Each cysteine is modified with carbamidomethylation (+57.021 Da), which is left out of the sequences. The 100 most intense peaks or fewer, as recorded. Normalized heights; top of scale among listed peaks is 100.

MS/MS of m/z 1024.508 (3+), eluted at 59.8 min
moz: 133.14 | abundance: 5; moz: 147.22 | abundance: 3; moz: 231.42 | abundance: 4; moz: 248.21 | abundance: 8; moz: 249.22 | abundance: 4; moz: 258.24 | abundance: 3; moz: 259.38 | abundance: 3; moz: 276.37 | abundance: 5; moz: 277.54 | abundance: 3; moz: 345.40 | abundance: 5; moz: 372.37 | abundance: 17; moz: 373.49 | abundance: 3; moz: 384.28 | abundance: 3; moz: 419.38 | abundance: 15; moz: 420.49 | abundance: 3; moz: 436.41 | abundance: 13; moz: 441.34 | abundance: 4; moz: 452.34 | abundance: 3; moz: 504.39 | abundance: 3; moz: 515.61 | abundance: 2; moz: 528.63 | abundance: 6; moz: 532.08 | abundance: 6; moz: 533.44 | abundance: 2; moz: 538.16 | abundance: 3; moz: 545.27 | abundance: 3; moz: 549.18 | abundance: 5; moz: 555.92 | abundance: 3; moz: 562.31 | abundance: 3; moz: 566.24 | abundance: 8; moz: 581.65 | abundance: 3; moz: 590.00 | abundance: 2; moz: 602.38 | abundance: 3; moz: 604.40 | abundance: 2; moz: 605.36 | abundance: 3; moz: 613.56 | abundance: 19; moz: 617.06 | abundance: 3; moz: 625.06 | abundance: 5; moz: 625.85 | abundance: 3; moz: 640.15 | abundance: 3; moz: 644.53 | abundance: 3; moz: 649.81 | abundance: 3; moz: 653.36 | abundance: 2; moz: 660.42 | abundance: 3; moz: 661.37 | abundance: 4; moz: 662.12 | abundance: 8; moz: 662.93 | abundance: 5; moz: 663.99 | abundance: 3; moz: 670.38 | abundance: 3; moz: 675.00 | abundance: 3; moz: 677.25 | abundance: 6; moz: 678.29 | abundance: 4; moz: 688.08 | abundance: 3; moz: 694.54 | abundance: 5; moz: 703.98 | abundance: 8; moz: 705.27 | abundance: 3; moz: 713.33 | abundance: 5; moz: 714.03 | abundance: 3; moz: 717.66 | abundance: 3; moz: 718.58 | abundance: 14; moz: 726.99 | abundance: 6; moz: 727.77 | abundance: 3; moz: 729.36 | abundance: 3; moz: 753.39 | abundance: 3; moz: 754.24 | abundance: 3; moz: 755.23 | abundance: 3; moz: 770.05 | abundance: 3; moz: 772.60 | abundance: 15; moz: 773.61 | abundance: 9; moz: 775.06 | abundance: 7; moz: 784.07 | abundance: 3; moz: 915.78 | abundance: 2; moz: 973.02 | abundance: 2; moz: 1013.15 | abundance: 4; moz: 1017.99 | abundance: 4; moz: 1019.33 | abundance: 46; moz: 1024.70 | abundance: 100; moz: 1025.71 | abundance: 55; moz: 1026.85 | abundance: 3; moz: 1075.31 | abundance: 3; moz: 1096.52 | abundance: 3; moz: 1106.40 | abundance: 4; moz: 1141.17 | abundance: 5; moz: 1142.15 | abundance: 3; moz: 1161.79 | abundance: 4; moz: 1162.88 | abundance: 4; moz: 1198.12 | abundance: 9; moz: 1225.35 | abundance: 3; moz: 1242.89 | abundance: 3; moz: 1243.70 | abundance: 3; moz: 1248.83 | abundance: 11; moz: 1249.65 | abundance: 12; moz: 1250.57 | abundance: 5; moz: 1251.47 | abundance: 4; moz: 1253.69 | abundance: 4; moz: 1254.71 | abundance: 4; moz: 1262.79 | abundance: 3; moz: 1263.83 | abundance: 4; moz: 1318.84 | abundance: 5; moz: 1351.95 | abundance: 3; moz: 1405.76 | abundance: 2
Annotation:
mz,ion
147.22,y1 +K
372.37,y3 +PQ
528.63,y4 +R
772.60,y6 +PF
1249.65,y11
675.00,y12^2+ +V
1405.76,y13 +G
754.24,y14^2+ +T
915.78,y17^2+ +PLL
1141.17,y21^2+
1198.12,y22^2+ +N
1318.84,y24^2+ +LQ
276.37,b2 +QF
436.41,b3 +C
549.18,b4 +L
677.25,b5 +Q
726.99,b12^2+
694.54,y13-18^2+
419.38,b3-17
660.42,b5-17
1263.83,b23-18^2+
248.21,a2
373.49,y3 isotope
420.49,b3-17 isotope
773.61,y6 isotope
1250.57,y11 isotope
Peptide call: QFCLQNAQHDPLLTGVSSSTN[Deamidated]PFRPQK (0.90)
Modifications: deamidation on N21
Theoretical neutral mass: 3070.4931 Da
Backbone bonds with an ion: 15 of 26
From protein: Guanine nucleotide-binding protein G(I)/G(S)/G(O) subunit gamma-5 (Gng5, Q80SZ7)
Residues: 37-63
Neutral mass: 3070.502 Da

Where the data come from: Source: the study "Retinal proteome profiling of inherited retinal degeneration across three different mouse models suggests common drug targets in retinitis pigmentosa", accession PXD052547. organism=Mus musculus. Experimental condition: material: retina; genotype: RhoP23H/WT heterozygous; health: retinitis pigmentosa model (autosomal dominant). The proteins were cleaved with trypsin. The peptide ions were fragmented by HCD; the mass spectrometer was Orbitrap Fusion Lumos. Fragment tolerance: 0.5 m/z.